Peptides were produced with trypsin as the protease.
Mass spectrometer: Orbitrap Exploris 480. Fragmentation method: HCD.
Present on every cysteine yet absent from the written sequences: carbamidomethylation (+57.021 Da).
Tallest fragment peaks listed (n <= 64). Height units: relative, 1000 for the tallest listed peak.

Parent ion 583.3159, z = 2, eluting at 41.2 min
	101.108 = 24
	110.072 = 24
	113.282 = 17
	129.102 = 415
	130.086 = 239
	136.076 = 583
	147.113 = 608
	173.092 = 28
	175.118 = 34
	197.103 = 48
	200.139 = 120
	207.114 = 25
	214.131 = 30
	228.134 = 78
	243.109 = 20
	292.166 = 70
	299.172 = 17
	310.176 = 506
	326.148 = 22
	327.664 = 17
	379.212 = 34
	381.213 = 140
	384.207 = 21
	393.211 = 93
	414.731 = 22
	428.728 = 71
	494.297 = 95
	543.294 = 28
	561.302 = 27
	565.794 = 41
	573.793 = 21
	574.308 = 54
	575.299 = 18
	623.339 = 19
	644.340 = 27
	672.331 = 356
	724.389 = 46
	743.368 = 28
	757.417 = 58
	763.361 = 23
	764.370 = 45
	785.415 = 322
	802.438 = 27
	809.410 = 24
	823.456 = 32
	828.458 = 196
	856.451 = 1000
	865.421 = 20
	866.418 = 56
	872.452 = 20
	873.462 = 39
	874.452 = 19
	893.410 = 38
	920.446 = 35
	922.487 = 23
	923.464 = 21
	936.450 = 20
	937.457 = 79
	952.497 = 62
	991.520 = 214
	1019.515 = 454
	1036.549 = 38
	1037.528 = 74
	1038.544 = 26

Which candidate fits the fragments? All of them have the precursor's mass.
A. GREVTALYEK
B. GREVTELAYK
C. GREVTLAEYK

It is B, GREVTELAYK.

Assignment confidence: 0.99
Peak identities: 147.113 = y1, 310.176 = y2, 381.213 = y3, 494.297 = y4, 623.339 = y5, 724.389 = y6, 823.456 = y7, 952.497 = y8, 214.131 = b2, 543.294 = b5, 672.331 = b6, 785.415 = b7, 393.211 = b7(2+), 856.451 = b8, 428.728 = b8(2+), 1019.515 = b9, 129.102 = y1-18, 130.086 = y1-17, 292.166 = y2-18, 197.103 = b2-17, 326.148 = b3-17, 327.664 = b6-18(2+), 384.207 = b7-18(2+), 644.340 = a6, 757.417 = a7, 828.458 = a8, 991.520 = a9, 574.308 = prec-18(2+), 101.108 = imm K, 136.076 = imm Y